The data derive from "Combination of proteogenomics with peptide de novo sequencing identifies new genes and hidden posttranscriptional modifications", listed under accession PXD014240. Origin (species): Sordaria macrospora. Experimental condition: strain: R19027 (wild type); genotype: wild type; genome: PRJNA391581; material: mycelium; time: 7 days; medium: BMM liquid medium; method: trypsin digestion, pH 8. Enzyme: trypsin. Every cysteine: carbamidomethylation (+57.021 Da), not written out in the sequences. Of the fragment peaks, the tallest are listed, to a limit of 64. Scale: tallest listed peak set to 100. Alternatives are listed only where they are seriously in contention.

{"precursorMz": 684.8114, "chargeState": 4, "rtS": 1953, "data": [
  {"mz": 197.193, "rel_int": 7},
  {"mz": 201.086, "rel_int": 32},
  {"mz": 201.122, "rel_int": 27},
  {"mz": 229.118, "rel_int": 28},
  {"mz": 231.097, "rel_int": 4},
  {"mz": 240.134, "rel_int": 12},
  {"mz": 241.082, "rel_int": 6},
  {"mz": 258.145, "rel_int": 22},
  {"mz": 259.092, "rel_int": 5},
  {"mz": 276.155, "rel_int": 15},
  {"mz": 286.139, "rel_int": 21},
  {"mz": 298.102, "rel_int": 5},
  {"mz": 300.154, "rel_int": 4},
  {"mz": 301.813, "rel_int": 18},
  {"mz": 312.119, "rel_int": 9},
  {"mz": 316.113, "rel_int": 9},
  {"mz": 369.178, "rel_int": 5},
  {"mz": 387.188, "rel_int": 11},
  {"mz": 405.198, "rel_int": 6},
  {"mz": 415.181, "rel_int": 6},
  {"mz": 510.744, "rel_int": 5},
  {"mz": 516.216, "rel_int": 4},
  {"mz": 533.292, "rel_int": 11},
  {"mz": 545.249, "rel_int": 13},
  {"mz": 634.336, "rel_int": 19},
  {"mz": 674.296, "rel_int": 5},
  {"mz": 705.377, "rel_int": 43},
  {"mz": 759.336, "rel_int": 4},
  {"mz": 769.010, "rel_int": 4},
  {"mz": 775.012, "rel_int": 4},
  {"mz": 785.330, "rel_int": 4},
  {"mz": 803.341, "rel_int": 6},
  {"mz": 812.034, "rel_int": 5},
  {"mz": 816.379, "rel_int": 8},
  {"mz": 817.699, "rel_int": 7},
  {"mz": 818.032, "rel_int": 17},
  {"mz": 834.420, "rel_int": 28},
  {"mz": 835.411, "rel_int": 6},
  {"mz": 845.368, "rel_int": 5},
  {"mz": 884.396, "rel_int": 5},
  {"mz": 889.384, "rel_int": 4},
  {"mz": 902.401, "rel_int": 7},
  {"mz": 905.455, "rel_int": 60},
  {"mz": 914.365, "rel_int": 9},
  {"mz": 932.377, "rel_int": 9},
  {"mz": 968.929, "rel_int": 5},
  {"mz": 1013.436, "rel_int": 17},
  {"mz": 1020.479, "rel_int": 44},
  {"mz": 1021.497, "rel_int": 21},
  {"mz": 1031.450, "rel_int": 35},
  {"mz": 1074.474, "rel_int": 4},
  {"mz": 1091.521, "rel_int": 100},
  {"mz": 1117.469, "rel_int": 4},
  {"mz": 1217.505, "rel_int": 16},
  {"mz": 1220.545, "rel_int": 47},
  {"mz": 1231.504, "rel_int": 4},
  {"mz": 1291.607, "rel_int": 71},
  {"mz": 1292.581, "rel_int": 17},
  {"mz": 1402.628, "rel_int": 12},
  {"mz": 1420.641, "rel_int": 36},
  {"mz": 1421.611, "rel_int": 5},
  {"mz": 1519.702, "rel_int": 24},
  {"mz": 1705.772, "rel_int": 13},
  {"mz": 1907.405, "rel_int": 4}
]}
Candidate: ADVEEEKTEGEVEAEADAEATKEEK - 0.99
Modifications: none
Formula: C111H178N28O52
Calculated monoisotopic mass: 2735.2145 Da
Precursor mass error: +0.7 ppm
Intensity explained: 75%
Source protein: HTH APSES-type domain-containing protein (SMACR_04680, A0A8S8ZTE3)
Residues: 387-411
Ions assigned:
y2 276.155
y3 405.198
y4 533.292
y5 634.336
y6 705.377
y7 834.420
y8 905.455
y9 1020.479
y9++ 510.744
y10 1091.521
y12 1291.607
y13 1420.641
y14 1519.702
y16 1705.772
y22+++ 817.699
b3 286.139
b4 415.181
b8 902.401
b9 1031.450
b11 1217.505
y3-H2O 387.188
y13-H2O 1402.628
b8-H2O 884.396
b9-H2O 1013.436
a3 258.145
internal EA 201.086
internal VE-CO 201.122
internal VE 229.118
internal TE 231.097
internal EE-H2O 241.082
internal EE 259.092
internal EGE-H2O 298.102
internal VEA 300.154
internal EGE 316.113
y22+++ M+1 818.032